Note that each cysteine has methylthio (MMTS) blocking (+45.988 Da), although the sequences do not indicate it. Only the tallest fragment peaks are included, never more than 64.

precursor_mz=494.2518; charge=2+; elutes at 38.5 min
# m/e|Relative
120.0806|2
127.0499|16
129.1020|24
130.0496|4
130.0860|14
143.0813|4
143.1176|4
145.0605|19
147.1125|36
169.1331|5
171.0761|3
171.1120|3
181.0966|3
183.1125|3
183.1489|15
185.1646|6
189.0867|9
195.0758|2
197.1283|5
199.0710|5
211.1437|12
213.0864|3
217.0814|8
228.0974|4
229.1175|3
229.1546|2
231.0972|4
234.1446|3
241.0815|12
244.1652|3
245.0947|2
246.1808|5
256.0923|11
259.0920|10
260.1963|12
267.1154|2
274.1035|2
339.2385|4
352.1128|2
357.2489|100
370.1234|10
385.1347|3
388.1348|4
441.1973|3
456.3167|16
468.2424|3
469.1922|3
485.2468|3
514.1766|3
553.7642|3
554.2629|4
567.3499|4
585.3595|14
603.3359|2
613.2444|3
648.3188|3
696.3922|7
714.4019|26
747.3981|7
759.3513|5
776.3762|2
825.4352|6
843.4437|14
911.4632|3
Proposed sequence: GSEEEVPLK
Estimated probability: 0.99
Theoretical neutral mass: 986.4920 Da | Explained intensity: 82% | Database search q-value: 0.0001 | From protein: very-long-chain 3-oxoacyl-CoA synthase (AXG93_1040s1390, A0A176VHS7) | Residues whose order the peaks leave open: G1-S2
Fragment ions: 147.1125 is y1 | 260.1963 is y2 | 357.2489 is y3 | 456.3167 is y4 | 585.3595 is y5 | 714.4019 is y6 | 843.4437 is y7 | 145.0605 is b2 | 274.1035 is b3 | 129.1020 is y1-H2O | 130.0860 is y1-NH3 | 339.2385 is y3-H2O | 567.3499 is y5-H2O | 696.3922 is y6-H2O | 825.4352 is y7-H2O | 127.0499 is b2-H2O | 256.0923 is b3-H2O | 385.1347 is b4-H2O | 514.1766 is b5-H2O | 613.2444 is b6-H2O | 485.2468 is precursor-H2O^2 | 169.1331 is int(VP-CO) | 183.1489 is int(PL-CO) | 189.0867 is int(SE-CO) | 197.1283 is int(VP) | 199.0710 is int(SE-H2O) | 211.1437 is int(PL) | 217.0814 is int(SE) | 229.1175 is int(EV) | 231.0972 is int(EE-CO) | 241.0815 is int(EE-H2O) | 259.0920 is int(EE) | 370.1234 is int(EEE-H2O) | 388.1348 is int(EEE)

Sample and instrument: Species: Marchantia polymorpha. Peptides were produced with trypsin as the protease. Tandem mass spectra were obtained on Orbitrap Exploris 480 by means of HCD fragmentation.